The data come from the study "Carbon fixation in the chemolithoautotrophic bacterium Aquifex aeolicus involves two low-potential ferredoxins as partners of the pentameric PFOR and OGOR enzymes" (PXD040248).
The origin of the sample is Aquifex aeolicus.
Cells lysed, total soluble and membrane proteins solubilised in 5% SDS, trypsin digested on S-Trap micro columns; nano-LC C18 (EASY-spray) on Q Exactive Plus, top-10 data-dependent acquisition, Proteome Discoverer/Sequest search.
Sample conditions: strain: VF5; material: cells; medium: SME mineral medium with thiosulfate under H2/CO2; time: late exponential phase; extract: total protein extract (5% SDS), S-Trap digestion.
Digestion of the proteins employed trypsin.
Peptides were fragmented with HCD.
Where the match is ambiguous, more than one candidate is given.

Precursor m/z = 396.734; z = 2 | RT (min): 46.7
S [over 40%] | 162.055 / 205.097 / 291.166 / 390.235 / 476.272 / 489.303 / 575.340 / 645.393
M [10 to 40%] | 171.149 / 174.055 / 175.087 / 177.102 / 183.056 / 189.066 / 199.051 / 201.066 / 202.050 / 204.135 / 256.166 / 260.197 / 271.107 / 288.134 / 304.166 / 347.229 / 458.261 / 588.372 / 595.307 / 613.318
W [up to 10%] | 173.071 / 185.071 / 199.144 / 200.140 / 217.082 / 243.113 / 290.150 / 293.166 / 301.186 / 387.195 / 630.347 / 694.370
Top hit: FGVVVSGK (0.99)
Modified residues: none | Theoretical neutral mass: 791.4541 Da | Explained intensity: 45% | Cleavages seen: 6 of 7 | Protein match: Small ribosomal subunit protein uS4 (rpsD, O66484) | Protein positions: 15-22 | Taxon: Aquifex aeolicus
Identified fragments: y2 at 204.135, y3 at 291.166, y4 at 390.235, y5 at 489.303, y6 at 588.372, y7 at 645.393, b2 at 205.097, b3 at 304.166, a2 at 177.102, VV-CO internal at 171.149, VV internal at 199.144, GVV internal at 256.166